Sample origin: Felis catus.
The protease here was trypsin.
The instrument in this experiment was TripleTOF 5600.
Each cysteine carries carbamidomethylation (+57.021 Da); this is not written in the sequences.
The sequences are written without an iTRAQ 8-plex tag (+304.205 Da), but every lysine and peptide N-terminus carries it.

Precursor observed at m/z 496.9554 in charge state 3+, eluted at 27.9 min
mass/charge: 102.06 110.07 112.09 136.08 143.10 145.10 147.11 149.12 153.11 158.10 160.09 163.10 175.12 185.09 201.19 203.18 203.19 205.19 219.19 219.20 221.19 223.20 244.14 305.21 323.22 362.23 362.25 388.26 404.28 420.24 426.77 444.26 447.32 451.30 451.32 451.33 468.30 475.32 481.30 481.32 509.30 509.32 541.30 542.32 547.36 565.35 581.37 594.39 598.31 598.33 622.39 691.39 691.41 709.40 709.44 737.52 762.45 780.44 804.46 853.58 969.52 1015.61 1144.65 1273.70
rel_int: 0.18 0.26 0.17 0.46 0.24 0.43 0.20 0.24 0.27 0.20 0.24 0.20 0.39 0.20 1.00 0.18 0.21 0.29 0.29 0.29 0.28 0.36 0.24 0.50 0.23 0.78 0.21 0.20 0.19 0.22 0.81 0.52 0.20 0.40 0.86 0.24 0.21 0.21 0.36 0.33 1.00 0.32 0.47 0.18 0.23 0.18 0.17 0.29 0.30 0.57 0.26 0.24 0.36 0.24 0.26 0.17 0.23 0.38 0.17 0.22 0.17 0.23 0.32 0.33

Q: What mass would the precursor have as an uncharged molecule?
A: 1487.844 Da, from (m/z − 1.00728) × 3.

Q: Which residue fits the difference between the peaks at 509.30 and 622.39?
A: Delta = 113.09; match: leucine or isoleucine (L/I) (residue mass 113.08).

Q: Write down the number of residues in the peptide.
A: 8 residues in total.

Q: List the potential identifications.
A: GFLSAEEK
Certainty: strong

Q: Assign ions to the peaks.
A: immonium E (102.06); tag ion (305.21); y1 (451.32); a2 (481.30); b2 (509.30); a3 (594.39); b3 (622.39); y3-H2O (691.39); b4-H2O (691.41); y3 (709.40); b5-H2O (762.45); b5 (780.44)

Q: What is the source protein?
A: Globin A1 (GLNA1, M3WVZ4), residues 2 to 9.

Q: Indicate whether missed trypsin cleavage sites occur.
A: Missed sites: 0.

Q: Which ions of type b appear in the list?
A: b2, b3 and b5.